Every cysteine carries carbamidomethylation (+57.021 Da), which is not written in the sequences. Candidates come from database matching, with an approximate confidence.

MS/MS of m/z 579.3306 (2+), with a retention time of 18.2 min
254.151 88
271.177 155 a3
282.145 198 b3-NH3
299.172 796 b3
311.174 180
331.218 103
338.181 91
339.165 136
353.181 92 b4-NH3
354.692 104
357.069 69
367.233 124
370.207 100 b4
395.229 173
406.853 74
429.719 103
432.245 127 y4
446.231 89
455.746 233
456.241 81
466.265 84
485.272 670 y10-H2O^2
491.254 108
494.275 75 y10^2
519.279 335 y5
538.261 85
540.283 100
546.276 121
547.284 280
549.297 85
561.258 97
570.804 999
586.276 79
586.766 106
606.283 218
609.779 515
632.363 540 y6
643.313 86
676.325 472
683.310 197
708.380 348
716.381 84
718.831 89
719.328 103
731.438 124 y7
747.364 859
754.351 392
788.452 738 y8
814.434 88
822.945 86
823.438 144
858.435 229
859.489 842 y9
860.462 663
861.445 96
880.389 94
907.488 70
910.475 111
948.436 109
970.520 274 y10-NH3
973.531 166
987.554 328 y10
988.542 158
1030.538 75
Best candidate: AVQAGVLSGEVK
Match confidence: 0.99
Chemical formula: C50H88N14O17 | Precursor error: +1.3 ppm | Cleavages seen: 7 of 11 | Source protein: Chaperone protein DnaK (dnaK, A0AAE6KSK2) | Residues: 369-380 | Stretches of unproven order: A1-V2, G9-K12

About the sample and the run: Origin (species): Myxococcus xanthus DK 1622. Recorded for this sample: strain: DK1622 background; material: cells. The enzyme used for digestion was trypsin. Recorded with HCD fragmentation (instrument: Orbitrap Exploris 480).